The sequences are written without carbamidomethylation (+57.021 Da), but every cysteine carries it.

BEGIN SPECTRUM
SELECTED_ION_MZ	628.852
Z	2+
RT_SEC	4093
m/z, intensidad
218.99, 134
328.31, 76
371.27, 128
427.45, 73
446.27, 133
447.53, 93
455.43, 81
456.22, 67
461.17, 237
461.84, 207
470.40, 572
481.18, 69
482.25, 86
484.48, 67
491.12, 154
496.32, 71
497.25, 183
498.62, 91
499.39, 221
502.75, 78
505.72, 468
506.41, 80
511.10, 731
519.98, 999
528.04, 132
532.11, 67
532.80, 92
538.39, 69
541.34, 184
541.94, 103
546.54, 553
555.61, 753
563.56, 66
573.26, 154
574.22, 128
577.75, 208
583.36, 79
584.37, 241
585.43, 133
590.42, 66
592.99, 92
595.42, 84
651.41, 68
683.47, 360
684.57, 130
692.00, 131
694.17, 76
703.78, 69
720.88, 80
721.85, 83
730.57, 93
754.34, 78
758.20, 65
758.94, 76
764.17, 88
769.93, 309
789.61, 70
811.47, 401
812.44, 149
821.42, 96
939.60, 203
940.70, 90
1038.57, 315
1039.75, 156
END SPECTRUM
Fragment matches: b3 371.27; y4 446.27; b8++ 470.40; b4-NH3 482.25; b4 499.39; b9++ 519.98; b10++ 555.61; b5-NH3 595.42; b6 683.47; b6 13C 684.57; b7 811.47; b7 13C 812.44; b8 939.60; b8 13C 940.70; b9 1038.57; b9 13C 1039.75
Assignment: TLRQLAQQVAE, probability 0.99
Molecular formula: C53H93N17O18 | Share of listed intensity explained: 42% | Cleavages seen: 7 of 10 | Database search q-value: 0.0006 | Protein: Uncharacterized protein C17C9.11c (SPAC17C9.11c, Q10483) | Location: 187-197 | Residues the ladder does not order: T1-R3, L5-A6

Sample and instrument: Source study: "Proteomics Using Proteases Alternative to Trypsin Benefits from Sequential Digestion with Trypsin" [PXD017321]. The sample is from Schizosaccharomyces pombe OY26. The sample: strain: oy26; material: whole cell lysate; extract: in-gel digest with GluC. Proteolysis: Glu-C. Data were collected with CID fragmentation on LTQ Orbitrap Elite. Fragments were measured at unit resolution, so match them within 0.5 m/z.